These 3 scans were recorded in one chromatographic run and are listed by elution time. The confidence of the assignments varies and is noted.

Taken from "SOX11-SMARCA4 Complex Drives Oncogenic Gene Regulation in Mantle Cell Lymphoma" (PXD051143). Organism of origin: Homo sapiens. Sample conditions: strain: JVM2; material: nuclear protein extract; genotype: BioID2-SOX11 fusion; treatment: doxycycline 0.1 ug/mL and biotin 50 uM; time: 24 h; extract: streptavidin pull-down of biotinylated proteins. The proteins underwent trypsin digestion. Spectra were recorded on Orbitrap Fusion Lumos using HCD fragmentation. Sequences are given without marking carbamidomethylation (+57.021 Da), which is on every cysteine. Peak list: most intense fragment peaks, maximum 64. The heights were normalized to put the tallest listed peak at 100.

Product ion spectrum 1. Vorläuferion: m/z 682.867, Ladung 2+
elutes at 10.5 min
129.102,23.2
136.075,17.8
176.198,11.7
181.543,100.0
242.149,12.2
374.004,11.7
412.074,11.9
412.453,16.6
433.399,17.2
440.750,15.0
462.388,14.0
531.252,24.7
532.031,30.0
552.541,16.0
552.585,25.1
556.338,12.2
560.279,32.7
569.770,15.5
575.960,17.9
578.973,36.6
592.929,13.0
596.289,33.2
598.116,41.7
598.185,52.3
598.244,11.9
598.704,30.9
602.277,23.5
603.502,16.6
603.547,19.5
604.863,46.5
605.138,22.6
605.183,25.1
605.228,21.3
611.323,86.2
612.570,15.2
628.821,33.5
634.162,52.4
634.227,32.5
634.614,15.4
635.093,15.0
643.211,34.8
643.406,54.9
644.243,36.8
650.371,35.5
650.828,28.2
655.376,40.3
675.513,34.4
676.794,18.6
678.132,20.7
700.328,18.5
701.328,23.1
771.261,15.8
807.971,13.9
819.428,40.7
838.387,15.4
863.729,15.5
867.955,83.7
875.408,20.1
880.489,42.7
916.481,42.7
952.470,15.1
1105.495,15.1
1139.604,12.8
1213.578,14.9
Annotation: no assignments
What it could be: unidentified
Measured neutral mass: 1363.719 Da

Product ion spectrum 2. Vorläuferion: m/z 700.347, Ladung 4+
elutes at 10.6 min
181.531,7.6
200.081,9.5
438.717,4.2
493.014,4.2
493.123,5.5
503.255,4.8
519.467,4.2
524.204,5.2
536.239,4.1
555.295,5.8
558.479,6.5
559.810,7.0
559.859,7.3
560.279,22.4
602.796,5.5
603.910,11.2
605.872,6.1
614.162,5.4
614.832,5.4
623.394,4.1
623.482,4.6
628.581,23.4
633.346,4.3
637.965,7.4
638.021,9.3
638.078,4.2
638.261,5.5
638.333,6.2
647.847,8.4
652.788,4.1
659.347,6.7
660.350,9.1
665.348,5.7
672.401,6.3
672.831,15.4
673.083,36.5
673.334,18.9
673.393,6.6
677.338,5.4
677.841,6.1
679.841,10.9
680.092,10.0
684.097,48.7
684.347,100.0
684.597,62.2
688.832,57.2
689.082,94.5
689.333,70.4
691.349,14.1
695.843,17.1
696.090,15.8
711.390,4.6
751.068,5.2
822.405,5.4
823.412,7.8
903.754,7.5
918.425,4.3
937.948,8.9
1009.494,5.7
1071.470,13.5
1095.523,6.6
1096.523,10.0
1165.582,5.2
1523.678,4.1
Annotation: no assignments
What it could be: unidentified
Measured neutral mass: 2797.359 Da

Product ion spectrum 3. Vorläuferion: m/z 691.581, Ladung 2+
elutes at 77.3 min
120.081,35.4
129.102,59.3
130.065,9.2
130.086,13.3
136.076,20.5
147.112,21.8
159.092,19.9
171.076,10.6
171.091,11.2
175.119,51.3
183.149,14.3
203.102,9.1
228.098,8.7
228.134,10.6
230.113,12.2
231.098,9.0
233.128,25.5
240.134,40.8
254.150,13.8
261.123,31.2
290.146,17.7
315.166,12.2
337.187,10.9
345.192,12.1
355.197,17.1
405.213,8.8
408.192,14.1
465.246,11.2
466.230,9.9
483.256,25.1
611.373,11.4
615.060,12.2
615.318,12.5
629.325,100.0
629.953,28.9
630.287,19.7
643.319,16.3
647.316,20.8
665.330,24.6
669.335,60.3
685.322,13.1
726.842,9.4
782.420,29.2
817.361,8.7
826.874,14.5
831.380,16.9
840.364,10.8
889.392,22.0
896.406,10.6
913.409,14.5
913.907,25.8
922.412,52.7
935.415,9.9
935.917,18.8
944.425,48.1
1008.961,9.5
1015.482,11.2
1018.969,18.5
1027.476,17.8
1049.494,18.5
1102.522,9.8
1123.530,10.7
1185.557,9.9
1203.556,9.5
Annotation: no assignments
What it could be: no reliable match
Measured neutral mass: 1381.147 Da